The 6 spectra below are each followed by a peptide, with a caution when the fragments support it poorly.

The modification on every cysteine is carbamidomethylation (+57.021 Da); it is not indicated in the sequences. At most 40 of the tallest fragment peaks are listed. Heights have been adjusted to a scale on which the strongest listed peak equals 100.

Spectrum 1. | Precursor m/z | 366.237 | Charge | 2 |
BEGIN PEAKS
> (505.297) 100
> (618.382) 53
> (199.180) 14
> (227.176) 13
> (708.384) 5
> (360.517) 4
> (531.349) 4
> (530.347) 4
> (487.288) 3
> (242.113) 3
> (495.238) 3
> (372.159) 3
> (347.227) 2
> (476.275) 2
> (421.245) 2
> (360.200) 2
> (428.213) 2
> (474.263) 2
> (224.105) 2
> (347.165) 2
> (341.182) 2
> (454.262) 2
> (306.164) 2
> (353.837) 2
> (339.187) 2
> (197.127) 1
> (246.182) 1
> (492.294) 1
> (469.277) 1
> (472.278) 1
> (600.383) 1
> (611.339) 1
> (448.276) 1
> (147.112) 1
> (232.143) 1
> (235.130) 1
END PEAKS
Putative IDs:
1) ILGTTVK, 0.95
Molecular formula: C33H62N8O10
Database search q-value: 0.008
Measured neutral mass: 730.459 Da
Fragment annotation: {"y1": 147.11, "y2": 246.18, "y3": 347.23, "y4": 448.28, "y5": 505.30, "y6": 618.38, "b2": 227.18, "y5-18": 487.29, "y6-18": 600.38, "a2": 199.18}

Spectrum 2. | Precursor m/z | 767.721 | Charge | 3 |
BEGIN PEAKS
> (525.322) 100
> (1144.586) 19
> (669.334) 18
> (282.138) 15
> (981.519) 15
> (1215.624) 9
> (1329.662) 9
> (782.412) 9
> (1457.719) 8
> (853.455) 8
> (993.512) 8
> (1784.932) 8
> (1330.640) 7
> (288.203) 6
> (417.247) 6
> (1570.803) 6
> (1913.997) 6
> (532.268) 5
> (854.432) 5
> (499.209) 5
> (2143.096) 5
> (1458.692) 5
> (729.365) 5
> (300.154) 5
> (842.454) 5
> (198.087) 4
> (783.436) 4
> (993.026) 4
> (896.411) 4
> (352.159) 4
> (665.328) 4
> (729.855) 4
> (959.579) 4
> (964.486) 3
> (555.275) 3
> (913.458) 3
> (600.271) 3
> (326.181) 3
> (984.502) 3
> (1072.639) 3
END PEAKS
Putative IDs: unidentified
Measured neutral mass: 2300.141 Da

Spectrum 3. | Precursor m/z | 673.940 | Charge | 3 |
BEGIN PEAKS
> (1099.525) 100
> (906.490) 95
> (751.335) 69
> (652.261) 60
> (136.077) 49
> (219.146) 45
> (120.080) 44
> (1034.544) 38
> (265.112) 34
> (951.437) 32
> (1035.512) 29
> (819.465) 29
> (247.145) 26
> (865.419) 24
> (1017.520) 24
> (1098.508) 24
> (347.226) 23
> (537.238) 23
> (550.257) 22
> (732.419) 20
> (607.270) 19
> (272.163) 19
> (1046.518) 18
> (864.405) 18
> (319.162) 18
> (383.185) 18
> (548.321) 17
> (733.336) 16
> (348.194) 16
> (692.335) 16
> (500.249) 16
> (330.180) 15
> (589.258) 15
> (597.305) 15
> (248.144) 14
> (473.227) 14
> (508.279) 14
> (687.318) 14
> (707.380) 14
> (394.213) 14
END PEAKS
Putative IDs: no confident match
Measured neutral mass: 2018.798 Da

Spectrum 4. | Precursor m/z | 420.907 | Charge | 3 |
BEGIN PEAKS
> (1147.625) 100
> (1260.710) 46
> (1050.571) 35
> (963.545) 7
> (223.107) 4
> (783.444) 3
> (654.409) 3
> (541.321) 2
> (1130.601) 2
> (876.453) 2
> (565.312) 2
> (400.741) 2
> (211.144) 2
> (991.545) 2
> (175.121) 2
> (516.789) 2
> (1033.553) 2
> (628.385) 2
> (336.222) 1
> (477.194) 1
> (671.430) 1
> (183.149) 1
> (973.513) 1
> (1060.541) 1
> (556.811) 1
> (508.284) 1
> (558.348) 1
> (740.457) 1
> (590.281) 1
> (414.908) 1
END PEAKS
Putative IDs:
1) LPSTPVFTSRR, 0.55
Measured neutral mass: 1259.699 Da
Fragment annotation: {"y1": 175.12, "y8": 963.55, "y9": 1050.57, "y10": 1147.63, "b2": 211.14, "y9-17": 1033.55, "y9-18^2": 516.79, "y10-17": 1130.60, "y10-18^2": 565.31, "a2": 183.15, "p-18^3": 414.91, "p": 1260.71}

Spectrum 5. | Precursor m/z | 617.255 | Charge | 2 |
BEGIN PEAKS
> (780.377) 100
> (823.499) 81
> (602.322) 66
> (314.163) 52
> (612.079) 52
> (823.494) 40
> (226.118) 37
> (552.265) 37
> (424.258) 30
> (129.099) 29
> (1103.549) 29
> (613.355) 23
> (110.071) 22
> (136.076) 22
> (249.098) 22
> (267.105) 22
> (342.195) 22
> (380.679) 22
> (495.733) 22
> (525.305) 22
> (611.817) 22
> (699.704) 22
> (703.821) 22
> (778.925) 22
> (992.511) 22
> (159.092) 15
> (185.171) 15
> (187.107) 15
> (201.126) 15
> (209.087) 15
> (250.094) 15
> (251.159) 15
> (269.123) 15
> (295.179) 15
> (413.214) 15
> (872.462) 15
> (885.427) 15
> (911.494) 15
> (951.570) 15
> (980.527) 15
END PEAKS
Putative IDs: unidentified
Measured neutral mass: 1232.495 Da

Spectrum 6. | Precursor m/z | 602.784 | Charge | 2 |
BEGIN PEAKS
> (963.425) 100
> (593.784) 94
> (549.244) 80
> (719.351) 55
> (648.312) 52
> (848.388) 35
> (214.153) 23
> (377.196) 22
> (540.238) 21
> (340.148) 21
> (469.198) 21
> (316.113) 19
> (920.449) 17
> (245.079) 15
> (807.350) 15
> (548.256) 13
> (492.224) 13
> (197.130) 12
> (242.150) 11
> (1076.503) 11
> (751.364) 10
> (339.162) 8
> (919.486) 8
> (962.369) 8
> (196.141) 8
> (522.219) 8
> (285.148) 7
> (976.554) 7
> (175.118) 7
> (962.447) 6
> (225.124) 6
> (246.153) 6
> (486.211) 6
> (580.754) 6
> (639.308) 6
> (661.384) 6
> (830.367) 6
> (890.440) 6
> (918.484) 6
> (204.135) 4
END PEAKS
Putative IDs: no peptide assigned
Measured neutral mass: 1203.553 Da

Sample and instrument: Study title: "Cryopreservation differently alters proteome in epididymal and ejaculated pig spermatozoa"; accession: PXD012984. Source organism: Sus scrofa domesticus. Conditions of this sample: material: spermatozoa. Peptides were produced with trypsin as the protease. Instrument | TripleTOF 5600.